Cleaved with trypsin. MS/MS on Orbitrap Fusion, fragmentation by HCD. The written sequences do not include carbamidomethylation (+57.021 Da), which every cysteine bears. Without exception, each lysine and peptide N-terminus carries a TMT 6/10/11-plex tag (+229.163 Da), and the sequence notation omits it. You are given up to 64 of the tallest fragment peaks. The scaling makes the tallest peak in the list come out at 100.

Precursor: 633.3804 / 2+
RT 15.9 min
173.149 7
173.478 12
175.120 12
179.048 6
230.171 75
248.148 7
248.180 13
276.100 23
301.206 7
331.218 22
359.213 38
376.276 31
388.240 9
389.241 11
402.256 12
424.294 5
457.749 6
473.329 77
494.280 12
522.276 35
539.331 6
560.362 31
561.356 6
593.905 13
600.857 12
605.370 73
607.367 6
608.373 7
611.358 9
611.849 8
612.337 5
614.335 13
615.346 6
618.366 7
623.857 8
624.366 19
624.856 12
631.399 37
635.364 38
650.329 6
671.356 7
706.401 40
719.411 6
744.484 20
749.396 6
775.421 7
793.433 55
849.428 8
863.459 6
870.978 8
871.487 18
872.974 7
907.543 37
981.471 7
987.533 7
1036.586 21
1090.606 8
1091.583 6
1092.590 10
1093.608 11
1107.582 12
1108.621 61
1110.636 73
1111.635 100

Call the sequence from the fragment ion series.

The 2+ precursor ion, m/z 633.3804, has neutral mass 1264.746 Da.

Start at 19.018 (water plus a proton) and follow the y series from the C-terminus:
y1 376.276: +357.258 = K(+229.16)
y2 473.329: +97.053 = P
y3 560.362: +87.033 = S
y4 631.399: +71.037 = A
y5 744.484: +113.085 = L/I
y6 907.543: +163.059 = Y
MH+ exceeds the last y ion by 358.21, corresponding to E with the terminal +229.16

b series, read from the N-terminus, beginning at a proton (1.007):
b1 359.213: +358.206 = E with the terminal +229.16
b2 522.276: +163.063 = Y
b3 635.364: +113.088 = L/I
b4 706.401: +71.037 = A
b5 793.433: +87.032 = S
MH+ minus water minus the last b ion: 454.31 = perhaps K(+229.16) + P (order unknown)

For the matched peptide, EYLASPK, the calculated mass is 1264.743 Da. These steps cannot tell L from I.

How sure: 0.99
Matched peaks: 376.276 y1 | 473.329 y2 | 560.362 y3 | 631.399 y4 | 744.484 y5 | 907.543 y6 | 359.213 b1 | 522.276 b2 | 635.364 b3 | 706.401 b4 | 793.433 b5 | 775.421 b5-H2O | 331.218 a1 | 494.280 a2 | 607.367 a3 | 624.366 prec-H2O²⁺ | 230.171 whole tag